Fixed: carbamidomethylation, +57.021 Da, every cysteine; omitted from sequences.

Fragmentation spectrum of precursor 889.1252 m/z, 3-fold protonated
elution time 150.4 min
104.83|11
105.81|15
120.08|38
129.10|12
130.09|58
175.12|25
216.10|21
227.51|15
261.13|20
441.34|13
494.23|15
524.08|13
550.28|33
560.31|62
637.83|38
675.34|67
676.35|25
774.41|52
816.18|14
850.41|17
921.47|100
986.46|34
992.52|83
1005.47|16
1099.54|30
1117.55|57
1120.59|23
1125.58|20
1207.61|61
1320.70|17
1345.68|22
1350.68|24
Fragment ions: nothing assigned
Hits: not identified
Precursor neutral mass: 2664.354 Da

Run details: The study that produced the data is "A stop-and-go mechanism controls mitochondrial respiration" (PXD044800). The sample analysed here came from Saccharomyces cerevisiae. The sample: material: mitochondria. Protease: trypsin. Acquisition instrument: Orbitrap Exploris 480.